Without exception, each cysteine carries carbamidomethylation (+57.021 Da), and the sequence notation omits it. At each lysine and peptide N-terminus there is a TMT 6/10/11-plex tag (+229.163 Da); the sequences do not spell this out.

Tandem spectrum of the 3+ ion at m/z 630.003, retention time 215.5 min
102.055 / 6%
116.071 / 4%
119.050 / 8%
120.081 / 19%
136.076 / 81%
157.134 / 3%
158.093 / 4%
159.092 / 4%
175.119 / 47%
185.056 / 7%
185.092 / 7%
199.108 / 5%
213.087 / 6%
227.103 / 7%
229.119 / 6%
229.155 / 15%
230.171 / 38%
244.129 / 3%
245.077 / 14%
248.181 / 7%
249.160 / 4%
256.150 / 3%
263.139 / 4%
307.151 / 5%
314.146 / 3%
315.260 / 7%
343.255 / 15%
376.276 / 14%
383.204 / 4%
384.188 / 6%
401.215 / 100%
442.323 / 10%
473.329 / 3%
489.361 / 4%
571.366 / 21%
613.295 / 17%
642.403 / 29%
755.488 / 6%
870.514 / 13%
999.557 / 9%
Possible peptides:
1. LVEALDDYIPEPER - confident, 99%
Mods: only the fixed ones
Molecular formula: C82[13C]4H135N18[15N]O28
Calculated mass: 1886.9828 Da
Intensity explained: 71%
Neutral mass: 1886.987 Da
Residues whose order the peaks leave open: D7-E11, P12-E13
Marked peaks: 102.055 [imm E], 136.076 [imm Y], 158.093 [y1-NH3], 175.119 [y1], 199.108 [PE-CO internal], 227.103 [PE internal], 229.119 [VE internal], 230.171 [intact tag], 315.260 [a1], 343.255 [b1], 383.204 [y3-H2O], 384.188 [y3-NH3], 401.215 [y3], 442.323 [b2], 571.366 [b3], 642.403 [b4], 755.488 [b5], 870.514 [b6]

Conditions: Digested with trypsin. Note that the data were acquired on Q Exactive HF with HCD fragmentation.